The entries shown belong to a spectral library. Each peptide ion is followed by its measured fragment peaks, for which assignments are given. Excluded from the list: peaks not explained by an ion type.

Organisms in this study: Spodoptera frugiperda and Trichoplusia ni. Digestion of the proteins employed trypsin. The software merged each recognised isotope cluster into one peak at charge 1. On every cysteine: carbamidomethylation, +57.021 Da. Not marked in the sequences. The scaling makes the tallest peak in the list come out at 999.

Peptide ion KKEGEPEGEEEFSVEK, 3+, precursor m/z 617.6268
120.081:549 (immonium F)
129.102:952 (b2²⁺)
130.086:371 (y1-NH3)
147.113:597 (y1)
159.077:315 (EG-CO internal)
187.071:559 (EG internal)
199.108:496 (EP-CO internal)
227.103:761 (EP internal)
241.082:277 (EE-H2O internal)
257.197:204 (b2)
258.145:789 (y2-H2O)
259.091:315 (EE internal)
276.155:697 (y2)
284.124:306 (GEP internal)
298.104:209 (EGE-H2O internal)
316.114:248 (EGE internal)
375.224:389 (y3)
413.167:247 (EGEP internal)
462.257:845 (y4)
554.294:220 (b5-H2O)
572.305:757 (b5)
609.324:999 (y5)
641.362:151 (a6)
652.331:375 (b6-NH3)
669.357:408 (b6)
720.355:141 (y6-H2O)
738.367:712 (y6)
770.403:227 (a7)
798.399:467 (b7)
827.426:289 (a8)
849.399:280 (y7-H2O)
855.422:317 (b8)
867.410:836 (y7)
956.470:137 (a9)
984.464:299 (b9)
996.451:180 (y8)
1035.462:177 (y9-H2O)
1053.474:821 (y9)
1113.504:158 (b10)
1164.503:143 (y10-H2O)
1182.515:180 (y10)
1261.556:167 (y11-H2O)
1279.571:282 (y11)
Confidence: 99%

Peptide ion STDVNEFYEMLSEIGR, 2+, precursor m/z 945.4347
120.081:430 (immonium F)
136.076:315 (immonium Y)
158.092:140 (y1-NH3)
171.076:296 (b2-H2O)
175.119:999 (y1)
187.108:315 (DV-CO internal)
189.087:108 (b2)
201.123:63 (LS internal)
215.102:95 (DV internal)
217.082:110 (TD internal)
232.140:319 (y2)
244.092:226 (NE internal)
286.103:592 (b3-H2O)
304.113:797 (b3)
345.224:312 (y3)
391.161:164 (NEF internal)
474.266:161 (y4)
500.197:114 (b5-NH3)
561.297:362 (y5)
674.383:251 (y6)
805.422:427 (y7)
934.464:538 (y8)
1097.529:843 (y9)
1244.594:945 (y10)
1373.637:431 (y11)
1487.684:806 (y12)
Confidence: 99%

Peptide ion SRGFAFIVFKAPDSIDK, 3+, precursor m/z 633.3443
120.081:738 (immonium F)
129.102:999 (y1-H2O)
130.086:216 (y1-NH3)
147.113:280 (y1)
213.087:101 (PD internal)
262.140:258 (y2)
276.172:164 (FK internal)
282.108:65 (PDS-H2O internal)
300.119:149 (PDS internal)
462.253:186 (y4)
519.268:165 (b5)
528.229:136 (PDSID internal)
577.284:68 (y5)
638.341:254 (a6)
656.327:79 (y6-H2O)
666.336:787 (b6)
674.335:565 (y6)
727.362:76 (y7-H2O)
745.372:415 (y7)
751.426:401 (a7)
779.420:705 (b7)
850.493:305 (a8)
873.466:217 (y8)
878.488:441 (b8)
997.563:219 (a9)
1020.537:173 (y9)
1025.557:206 (b9)
1153.652:58 (b10)
1206.681:76 (b11-H2O)
1224.687:173 (b11)
Confidence: 99%

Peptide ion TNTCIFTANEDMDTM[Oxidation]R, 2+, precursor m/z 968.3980
120.081:139 (immonium F)
133.043:95 (immonium C(cam))
158.092:48 (y1-NH3)
175.119:281 (y1)
198.087:48 (b2-H2O)
199.071:47 (b2-NH3)
216.098:574 (b2)
234.090:48 (TC-CO internal)
246.127:170 (CI-CO internal)
249.124:43 (FT internal)
262.086:253 (TC internal)
274.122:125 (CI internal)
299.135:217 (b3-H2O)
317.145:289 (b3)
357.158:44 (TCI-H2O internal)
359.204:302 (y3-CH4SO)
375.169:117 (TCI internal)
423.203:204 (y3)
449.181:46 (a4)
459.165:120 (b4-H2O)
460.152:57 (b4-NH3)
474.232:58 (y4-CH4SO)
477.175:127 (b4)
538.230:44 (y4)
572.251:44 (b5-H2O)
605.272:267 (y5-CH4SO)
669.269:137 (y5)
720.298:163 (b6-NH3)
784.299:77 (y6)
849.344:87 (y7-CH4SO)
913.349:71 (y7)
963.384:314 (y8-CH4SO)
1027.380:164 (y8)
1034.421:415 (y9-CH4SO)
1098.421:200 (y9)
1135.470:614 (b10-NH3)
1199.467:238 (y10)
1282.537:999 (y11-CH4SO)
1346.537:320 (y11)
1395.620:252 (y12-CH4SO)
1459.611:51 (y12)
1555.650:64 (y13-CH4SO)
Confidence: 99%